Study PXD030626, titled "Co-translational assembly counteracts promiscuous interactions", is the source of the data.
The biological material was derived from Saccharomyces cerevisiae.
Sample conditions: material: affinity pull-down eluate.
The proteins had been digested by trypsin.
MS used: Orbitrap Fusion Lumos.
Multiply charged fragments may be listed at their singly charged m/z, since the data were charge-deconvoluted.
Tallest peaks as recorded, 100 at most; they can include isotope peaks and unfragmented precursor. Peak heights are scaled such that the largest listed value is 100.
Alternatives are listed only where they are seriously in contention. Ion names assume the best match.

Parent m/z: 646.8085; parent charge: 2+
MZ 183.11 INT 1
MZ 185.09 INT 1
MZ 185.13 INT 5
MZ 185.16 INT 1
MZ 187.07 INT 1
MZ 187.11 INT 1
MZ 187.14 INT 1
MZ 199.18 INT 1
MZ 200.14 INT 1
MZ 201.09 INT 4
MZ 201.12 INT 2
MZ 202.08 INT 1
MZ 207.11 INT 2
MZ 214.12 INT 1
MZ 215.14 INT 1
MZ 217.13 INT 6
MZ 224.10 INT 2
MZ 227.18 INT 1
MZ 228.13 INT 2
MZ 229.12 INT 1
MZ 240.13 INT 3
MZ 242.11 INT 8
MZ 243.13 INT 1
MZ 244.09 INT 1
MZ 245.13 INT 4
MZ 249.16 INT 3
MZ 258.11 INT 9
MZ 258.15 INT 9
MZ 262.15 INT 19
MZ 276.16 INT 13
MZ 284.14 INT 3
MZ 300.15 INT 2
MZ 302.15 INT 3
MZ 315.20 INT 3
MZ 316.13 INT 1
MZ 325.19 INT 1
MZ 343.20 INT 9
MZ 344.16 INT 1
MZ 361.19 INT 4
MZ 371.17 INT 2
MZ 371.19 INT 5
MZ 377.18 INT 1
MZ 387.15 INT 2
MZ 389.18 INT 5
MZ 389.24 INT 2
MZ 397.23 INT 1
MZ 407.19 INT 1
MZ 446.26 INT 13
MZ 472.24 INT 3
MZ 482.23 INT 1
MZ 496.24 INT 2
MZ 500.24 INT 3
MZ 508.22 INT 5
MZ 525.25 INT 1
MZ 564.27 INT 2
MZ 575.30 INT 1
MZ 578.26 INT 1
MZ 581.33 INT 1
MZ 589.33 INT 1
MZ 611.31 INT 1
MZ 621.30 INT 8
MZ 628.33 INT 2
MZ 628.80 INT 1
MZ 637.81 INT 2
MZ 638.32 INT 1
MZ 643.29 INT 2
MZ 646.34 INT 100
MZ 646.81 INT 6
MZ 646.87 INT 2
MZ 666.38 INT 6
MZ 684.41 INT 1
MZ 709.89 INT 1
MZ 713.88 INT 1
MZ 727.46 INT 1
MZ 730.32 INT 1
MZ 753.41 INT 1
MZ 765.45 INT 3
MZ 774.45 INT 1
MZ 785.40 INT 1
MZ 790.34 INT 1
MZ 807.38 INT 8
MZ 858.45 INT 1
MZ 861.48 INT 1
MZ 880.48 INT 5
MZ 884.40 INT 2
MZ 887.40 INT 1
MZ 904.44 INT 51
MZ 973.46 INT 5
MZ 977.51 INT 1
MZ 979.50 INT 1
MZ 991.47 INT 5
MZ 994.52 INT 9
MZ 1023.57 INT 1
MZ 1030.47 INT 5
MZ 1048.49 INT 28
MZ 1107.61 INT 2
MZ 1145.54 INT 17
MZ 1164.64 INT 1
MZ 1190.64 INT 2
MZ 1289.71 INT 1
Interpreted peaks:
| m/z | ion |
|---|---|
| 185.09 | int(SP) |
| 217.13 | a2 |
| 224.10 | int(PGS-H2O) |
| 242.11 | int(PGS) |
| 245.13 | b2 |
| 262.15 | y2 |
| 284.14 | b3-H2O |
| 302.15 | b3 |
| 361.19 | a4 |
| 371.17 | b4-H2O |
| 377.18 | y3 |
| 389.18 | b4 |
| 397.23 | int(PWI) |
| 496.24 | y8++ |
| 508.22 | y4 |
| 525.25 | int(PGSPW) |
| 564.27 | y10-H2O++ |
| 621.30 | y5 |
| 637.81 | p-H2O++ |
| 643.29 | int(PWIMD) |
| 646.81 | p++ |
| 730.32 | int(PWIMDS) |
| 785.40 | b7 |
| 807.38 | y6 |
| 887.40 | y7-NH3 |
| 904.44 | y7 |
| 973.46 | y8-H2O |
| 991.47 | y8 |
| 1048.49 | y9 |
| 1145.54 | y10 |
Potential peptides:
1. FPGSPWIMDSR, 0.99
Modified residues: none | Molecular formula: C59H85N15O16S | Theoretical neutral mass: 1291.6019 Da | Precursor error: +0.4 ppm | Organism: Saccharomyces cerevisiae | Measured neutral mass: 1291.602 Da | Residues whose order the peaks leave open: S10-R11